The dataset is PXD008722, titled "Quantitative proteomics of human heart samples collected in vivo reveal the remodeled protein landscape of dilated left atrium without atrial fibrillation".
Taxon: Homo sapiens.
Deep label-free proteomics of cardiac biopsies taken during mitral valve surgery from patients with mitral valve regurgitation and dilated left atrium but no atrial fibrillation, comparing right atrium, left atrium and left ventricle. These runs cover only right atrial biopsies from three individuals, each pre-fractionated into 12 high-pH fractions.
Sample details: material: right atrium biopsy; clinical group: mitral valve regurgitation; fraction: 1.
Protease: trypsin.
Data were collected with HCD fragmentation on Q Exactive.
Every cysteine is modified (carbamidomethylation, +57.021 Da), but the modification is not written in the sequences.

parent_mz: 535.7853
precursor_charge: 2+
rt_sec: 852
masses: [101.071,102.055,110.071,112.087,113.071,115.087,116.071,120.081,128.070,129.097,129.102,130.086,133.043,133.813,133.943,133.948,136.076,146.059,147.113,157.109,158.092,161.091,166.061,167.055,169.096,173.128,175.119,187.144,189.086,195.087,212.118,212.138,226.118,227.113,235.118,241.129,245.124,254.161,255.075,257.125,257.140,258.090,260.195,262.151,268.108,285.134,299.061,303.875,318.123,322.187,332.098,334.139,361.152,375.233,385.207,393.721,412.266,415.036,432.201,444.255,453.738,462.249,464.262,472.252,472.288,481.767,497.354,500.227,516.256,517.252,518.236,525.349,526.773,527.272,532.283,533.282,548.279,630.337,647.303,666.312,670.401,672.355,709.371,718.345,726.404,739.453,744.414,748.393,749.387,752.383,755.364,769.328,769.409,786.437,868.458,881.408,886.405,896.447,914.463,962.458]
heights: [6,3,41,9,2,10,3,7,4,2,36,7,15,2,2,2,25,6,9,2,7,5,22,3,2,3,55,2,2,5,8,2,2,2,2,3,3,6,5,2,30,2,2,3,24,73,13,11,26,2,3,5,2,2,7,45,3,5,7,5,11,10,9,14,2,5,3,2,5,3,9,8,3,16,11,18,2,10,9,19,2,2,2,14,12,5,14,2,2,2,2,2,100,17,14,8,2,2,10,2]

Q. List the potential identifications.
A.
1. FHPRPNFR 0.95

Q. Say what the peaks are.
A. 175.119 is y1 | 322.187 is y2 | 533.282 is y4 | 786.437 is y6 | 393.721 is y6 2+ | 462.249 is y7 2+ | 285.134 is b2 | 749.387 is b6 | 896.447 is b7 | 157.109 is y1-H2O | 158.092 is y1-NH3 | 516.256 is y4-NH3 | 672.355 is y5-NH3 | 769.409 is y6-NH3 | 385.207 is y6-NH3 2+ | 453.738 is y7-NH3 2+ | 257.140 is a2 | 868.458 is a7 | 527.272 is prec-NH3 2+ | 235.118 is internal-HP | 254.161 is internal-PR | 110.071 is H immonium | 112.087 is R-NH3 immonium | 120.081 is F immonium

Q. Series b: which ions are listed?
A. b2, b6 and b7.

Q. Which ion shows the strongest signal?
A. Ion y6-NH3 is the peak at m/z 769.409: the last 6 residues (PRPNFR), charge 1+ after loss of ammonia.

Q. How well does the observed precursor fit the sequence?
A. Calculated m/z 535.7858 implies an error of -0.9 ppm.

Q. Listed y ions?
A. y1, y2, y4, y6 and y7.